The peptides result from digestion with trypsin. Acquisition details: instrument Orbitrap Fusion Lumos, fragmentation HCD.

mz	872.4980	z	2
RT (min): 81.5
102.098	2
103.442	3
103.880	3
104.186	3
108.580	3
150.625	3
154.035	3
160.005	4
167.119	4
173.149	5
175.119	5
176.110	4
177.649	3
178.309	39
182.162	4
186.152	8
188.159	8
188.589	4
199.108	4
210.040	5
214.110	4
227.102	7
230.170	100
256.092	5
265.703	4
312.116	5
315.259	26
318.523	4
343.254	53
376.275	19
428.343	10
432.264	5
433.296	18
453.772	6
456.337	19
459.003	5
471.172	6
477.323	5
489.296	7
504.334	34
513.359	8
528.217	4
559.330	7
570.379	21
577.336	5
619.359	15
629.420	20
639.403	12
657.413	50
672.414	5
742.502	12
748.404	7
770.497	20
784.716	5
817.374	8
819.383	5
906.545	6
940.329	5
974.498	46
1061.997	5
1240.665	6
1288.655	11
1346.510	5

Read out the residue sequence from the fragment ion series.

The precursor appears at m/z 872.4980 with charge 2+; its neutral mass is 1742.981 Da.

In the y series, reading runs from the C-terminus and begins at water plus a proton (19.018):
y1 376.275: +357.257 = K(+229.16)
y2 433.296: +57.021 = G
y3 504.334: +71.038 = A
y4 619.359: +115.025 = D
y5 748.404: +129.045 = E
y7 974.498: +226.094 = a gap (could be E + P, in either order)
y? 1288.655: +314.157 = a gap (could be Q + W, in either order)
Delta (MH+ - last y): 455.33 = tentatively L/I + L/I, after taking off the terminal +229.16

Take a proton (1.007) as the start and read the b series from the N-terminus:
b1 343.254: +342.247 = L/I with the terminal +229.16
b2 456.337: +113.083 = L/I
b3 513.359: +57.022 = G
b4 570.379: +57.020 = G
b5 657.413: +87.034 = S
b6 770.497: +113.084 = L/I
b? 1240.665: +470.168 = residues left unassigned
Difference between MH+ less water and the last b ion: 485.31 = a gap (could be K(+229.16) + Q, in either order)

These steps get as far as (+229.16)-LLGGSL(226.094 Da)EDAGK(+229.16), leaving the gaps open. L is written for L/I.

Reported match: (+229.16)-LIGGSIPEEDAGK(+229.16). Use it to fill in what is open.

PE accounts for the 226.094 gap (calc. 226.095).
Total: 1742.982 Da calculated, 1742.981 Da from the precursor.

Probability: 0.99
Peaks accounted for:
199.108	PE-CO internal
227.102	PE internal
230.170	cleaved tag
315.259	a1
343.254	b1
376.275	y1
428.343	a2
433.296	y2
456.337	b2
471.172	PEED internal
504.334	y3
513.359	b3
570.379	b4
619.359	y4
629.420	a5
639.403	b5-H2O
657.413	b5
742.502	a6
748.404	y5
770.497	b6
974.498	y7
1240.665	b10
1288.655	y11